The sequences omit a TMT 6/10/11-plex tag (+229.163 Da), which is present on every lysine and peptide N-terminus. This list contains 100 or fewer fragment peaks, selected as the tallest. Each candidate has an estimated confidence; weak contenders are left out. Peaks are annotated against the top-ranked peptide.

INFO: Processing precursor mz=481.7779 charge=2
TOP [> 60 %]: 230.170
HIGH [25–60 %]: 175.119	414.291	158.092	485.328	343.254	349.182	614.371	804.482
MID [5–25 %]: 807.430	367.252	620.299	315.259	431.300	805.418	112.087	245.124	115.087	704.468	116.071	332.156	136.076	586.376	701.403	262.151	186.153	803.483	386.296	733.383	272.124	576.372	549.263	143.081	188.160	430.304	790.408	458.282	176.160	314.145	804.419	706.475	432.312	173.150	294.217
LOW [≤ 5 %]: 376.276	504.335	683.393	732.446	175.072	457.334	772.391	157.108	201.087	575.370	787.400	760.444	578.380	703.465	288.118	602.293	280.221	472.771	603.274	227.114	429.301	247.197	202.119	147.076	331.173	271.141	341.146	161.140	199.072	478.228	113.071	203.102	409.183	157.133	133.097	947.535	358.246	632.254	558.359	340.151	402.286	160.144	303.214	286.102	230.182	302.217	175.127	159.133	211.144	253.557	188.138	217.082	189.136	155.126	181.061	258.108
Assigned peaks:
y1 +R	175.119
y2 +S	262.151
y3 +S	349.182
y4 +E	478.228
y5 +A	549.263
y6 +A	620.299
b1 +L	343.254
b2 +A	414.291
b3 +A	485.328
b4 +E	614.371
b5 +S	701.403
y1-H2O	157.108
y1-NH3	158.092
y2-NH3	245.124
y3-H2O	331.173
y3-NH3	332.156
y6-H2O	602.293
y6-NH3	603.274
b5-H2O	683.393
a1	315.259
a2	386.296
a3	457.334
a4	586.376
precursor-H2O 2+	472.771
int(AA-CO)	115.087
int(AA)	143.081
int(SS-CO)	147.076
int(SS)	175.072
int(ES-H2O)	199.072
int(AE)	201.087
int(ES)	217.082
int(AAE)	272.124
int(AES)	288.118
Imm-R-NH3	112.087
intact tag	230.170
Proposed peptide: LAAESSR
Probability: 0.99
Modified residues: only the fixed ones; Theoretical neutral mass: 961.5395 Da; Matched intensity: 60%; Bond coverage: 6 of 6; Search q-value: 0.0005; Observed mass: 961.541 Da; Residues the ladder does not order: none

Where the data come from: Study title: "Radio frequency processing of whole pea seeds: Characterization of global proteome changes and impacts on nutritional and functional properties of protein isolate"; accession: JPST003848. Taxon: Lathyrus oleraceus subsp. oleraceus. Conditions of this sample: material: seed protein isolate. Digest: trypsin. The instrument in this experiment was Q Exactive; ions were fragmented by HCD.